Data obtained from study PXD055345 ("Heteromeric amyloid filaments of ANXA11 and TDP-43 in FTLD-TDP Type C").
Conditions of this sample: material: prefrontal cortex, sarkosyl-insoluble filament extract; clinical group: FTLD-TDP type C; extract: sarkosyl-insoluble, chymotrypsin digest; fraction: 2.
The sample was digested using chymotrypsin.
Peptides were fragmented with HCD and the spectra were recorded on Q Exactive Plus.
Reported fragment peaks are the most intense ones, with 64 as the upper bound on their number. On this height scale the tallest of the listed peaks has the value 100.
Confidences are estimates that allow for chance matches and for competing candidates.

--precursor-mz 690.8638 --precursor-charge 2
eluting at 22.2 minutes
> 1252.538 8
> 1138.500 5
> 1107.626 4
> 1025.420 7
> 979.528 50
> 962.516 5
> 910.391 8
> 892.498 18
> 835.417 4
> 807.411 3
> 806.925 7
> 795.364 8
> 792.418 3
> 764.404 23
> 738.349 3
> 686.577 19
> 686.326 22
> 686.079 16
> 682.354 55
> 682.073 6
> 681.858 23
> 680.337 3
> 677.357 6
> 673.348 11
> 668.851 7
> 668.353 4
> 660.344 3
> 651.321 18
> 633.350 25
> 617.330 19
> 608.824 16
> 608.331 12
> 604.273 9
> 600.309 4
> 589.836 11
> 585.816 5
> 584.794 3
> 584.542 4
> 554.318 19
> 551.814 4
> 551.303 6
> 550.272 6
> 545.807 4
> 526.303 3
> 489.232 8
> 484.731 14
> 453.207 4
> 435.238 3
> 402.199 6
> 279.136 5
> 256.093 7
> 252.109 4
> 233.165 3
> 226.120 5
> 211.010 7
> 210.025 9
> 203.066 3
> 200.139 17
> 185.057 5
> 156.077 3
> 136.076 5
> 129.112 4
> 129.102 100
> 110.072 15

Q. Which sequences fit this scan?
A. DSAKSKLTRNNF
ID confidence: 99%
Not ruled out: none in contention

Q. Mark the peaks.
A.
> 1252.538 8 n/a
> 1138.500 5 n/a
> 1107.626 4 y9
> 1025.420 7 n/a
> 979.528 50 y8
> 962.516 5 y8-NH3
> 910.391 8 n/a
> 892.498 18 y7
> 835.417 4 n/a
> 807.411 3 n/a
> 806.925 7 n/a
> 795.364 8 n/a
> 792.418 3 n/a
> 764.404 23 y6
> 738.349 3 n/a
> 686.577 19 n/a
> 686.326 22 n/a
> 686.079 16 n/a
> 682.354 55 precursor-NH3(2+)
> 682.073 6 n/a
> 681.858 23 precursor-H2O(2+)
> 680.337 3 n/a
> 677.357 6 n/a
> 673.348 11 n/a
> 668.851 7 n/a
> 668.353 4 n/a
> 660.344 3 n/a
> 651.321 18 y5
> 633.350 25 y11(2+)
> 617.330 19 b6
> 608.824 16 n/a
> 608.331 12 b11(2+)
> 604.273 9 n/a
> 600.309 4 n/a
> 589.836 11 y10(2+)
> 585.816 5 n/a
> 584.794 3 n/a
> 584.542 4 n/a
> 554.318 19 y9(2+)
> 551.814 4 n/a
> 551.303 6 b10(2+)
> 550.272 6 y4
> 545.807 4 y9-NH3(2+)
> 526.303 3 n/a
> 489.232 8 b5
> 484.731 14 n/a
> 453.207 4 n/a
> 435.238 3 n/a
> 402.199 6 b4
> 279.136 5 n/a
> 256.093 7 b3-H2O
> 252.109 4 n/a
> 233.165 3 n/a
> 226.120 5 n/a
> 211.010 7 n/a
> 210.025 9 n/a
> 203.066 3 b2
> 200.139 17 int(AK)
> 185.057 5 b2-H2O
> 156.077 3 n/a
> 136.076 5 n/a
> 129.112 4 imm(R)
> 129.102 100 n/a
> 110.072 15 n/a